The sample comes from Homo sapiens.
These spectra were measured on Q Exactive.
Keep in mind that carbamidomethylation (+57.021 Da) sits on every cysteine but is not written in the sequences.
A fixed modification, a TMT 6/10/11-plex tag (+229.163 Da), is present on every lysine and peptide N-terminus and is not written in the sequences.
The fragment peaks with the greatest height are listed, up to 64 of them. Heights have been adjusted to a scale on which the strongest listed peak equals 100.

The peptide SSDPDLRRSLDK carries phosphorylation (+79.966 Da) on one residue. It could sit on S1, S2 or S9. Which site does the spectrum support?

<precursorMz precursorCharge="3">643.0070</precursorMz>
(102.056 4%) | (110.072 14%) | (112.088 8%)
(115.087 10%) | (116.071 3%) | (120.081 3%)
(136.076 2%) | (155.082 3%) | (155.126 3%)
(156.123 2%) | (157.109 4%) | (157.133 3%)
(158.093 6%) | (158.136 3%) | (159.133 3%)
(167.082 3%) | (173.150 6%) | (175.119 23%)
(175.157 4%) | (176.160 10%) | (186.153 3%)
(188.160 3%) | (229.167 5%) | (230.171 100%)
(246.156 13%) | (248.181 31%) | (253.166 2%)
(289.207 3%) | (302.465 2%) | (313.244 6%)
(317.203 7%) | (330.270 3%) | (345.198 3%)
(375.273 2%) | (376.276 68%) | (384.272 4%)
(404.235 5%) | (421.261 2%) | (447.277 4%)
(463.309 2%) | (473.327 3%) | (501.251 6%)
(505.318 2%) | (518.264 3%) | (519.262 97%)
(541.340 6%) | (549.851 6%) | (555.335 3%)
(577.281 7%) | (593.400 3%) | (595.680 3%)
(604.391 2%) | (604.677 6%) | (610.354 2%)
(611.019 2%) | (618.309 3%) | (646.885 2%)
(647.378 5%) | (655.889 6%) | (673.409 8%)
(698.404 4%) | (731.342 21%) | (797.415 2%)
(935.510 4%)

The modification is on S9: SSDPDLRRS[Phospho]LDK. b2 at 404.235, b3 at 519.262 and b5 at 731.342 can be matched with the modification on S9, but not with it on S2. Checked against b1 at 317.203, b3 at 519.262 and b5 at 731.342: S9 fits, no fit for S1.

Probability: 99%
Peak identities:
* 376.28 = y1
* 246.16 = y2++
* 604.39 = y3
* 317.20 = b1
* 404.24 = b2
* 519.26 = b3
* 731.34 = b5
* 673.41 = y4-H3PO4
* 549.85 = y7-H3PO4++
* 655.89 = y9-H3PO4++
* 501.25 = b3-H2O
* 289.21 = a1
* 610.35 = precursor-H3PO4+++
* 112.09 = immonium R-NH3
* 230.17 = intact tag